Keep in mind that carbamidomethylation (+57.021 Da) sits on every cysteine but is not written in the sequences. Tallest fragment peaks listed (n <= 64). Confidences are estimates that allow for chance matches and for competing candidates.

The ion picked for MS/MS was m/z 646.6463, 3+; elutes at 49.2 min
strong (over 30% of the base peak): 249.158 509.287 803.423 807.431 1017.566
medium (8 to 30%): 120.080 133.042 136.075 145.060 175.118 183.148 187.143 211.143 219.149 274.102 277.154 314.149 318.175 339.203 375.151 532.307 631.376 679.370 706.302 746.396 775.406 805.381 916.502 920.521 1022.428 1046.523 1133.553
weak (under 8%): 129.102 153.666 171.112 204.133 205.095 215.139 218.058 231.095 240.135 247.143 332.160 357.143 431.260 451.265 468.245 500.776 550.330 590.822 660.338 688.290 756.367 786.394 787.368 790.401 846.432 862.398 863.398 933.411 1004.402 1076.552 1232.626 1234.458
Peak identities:
  204.133 y2 +GK
  318.175 y3 +N
  431.260 y4 +L
  532.307 y5 +T
  631.376 y6 +V
  746.396 y7 +D
  803.423 y8 +G
  916.502 y9 +I
  1076.552 y10 +C
  1133.553 y11 +G
  1232.626 y12 +V
  145.060 b2 +SG
  274.102 b3 +E
  375.151 b4 +T
  706.302 b7 +PSF
  805.381 b8 +V
  862.398 b9 +G
  1022.428 b10 +C
  129.102 y1-H2O
  786.394 y8-NH3
  357.143 b4-H2O
  688.290 b7-H2O
  787.368 b8-H2O
  1004.402 b10-H2O
  314.149 internal PSF-H2O
  332.160 internal PSF
  120.080 imm. F
  133.042 imm. C(cam)
Best candidate: SGETPSFVGCIGDVTLNGK 0.99
Chemical formula: C82H132N22O30S
Precursor mass error: -1.5 ppm
Observed mass: 1936.917 Da
Stretches of unproven order: S1-G2, P5-F7, G18-K19

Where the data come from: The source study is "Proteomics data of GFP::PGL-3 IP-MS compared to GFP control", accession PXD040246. Material from Caenorhabditis elegans was analysed. Experimental condition: material: embryos; treatment: heat stress (26 °C); extract: GFP-Trap immunoprecipitation. Digestion protease: trypsin. MS/MS on Orbitrap Exploris 480, fragmentation by HCD.